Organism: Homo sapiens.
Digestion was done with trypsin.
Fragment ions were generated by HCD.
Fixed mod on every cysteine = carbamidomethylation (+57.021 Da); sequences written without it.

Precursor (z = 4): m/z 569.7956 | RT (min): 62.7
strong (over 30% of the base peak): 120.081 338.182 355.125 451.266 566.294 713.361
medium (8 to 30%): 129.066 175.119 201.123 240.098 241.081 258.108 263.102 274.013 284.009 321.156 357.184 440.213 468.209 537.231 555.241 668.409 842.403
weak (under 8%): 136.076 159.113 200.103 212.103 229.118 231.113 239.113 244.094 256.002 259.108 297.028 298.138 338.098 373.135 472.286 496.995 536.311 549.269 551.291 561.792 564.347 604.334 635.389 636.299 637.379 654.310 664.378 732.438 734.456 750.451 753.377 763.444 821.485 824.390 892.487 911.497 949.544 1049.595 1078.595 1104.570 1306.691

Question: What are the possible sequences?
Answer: EQDLSVVIHTLAQEFDIYR (0.99)

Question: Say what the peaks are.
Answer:
- y4+, 566.29
- y3+, 451.27
- imm. F, 120.08
- y5+, 713.36
- b3-H2O+, 355.13
- y2+, 338.18
- b2-H2O+, 240.10
- y6+, 842.40
- int. LS, 201.12
- y1+, 175.12
- b4-H2O+, 468.21
- b2+, 258.11
- y2-NH3+, 321.16
- b5-H2O+, 555.24
- y5++, 357.18
- b2-NH3+, 241.08
- int. FD, 263.10
- imm. Y, 136.08
- int. DL, 229.12
- b3+, 373.14
- y6-H2O+, 824.39
- b10-H2O+, 1104.57
- b12+, 1306.69
- int. QD, 244.09
- int. AQ, 200.10
- b6-H2O+, 654.31
- int. HT, 239.11
- y4-NH3+, 549.27
- b10++, 561.79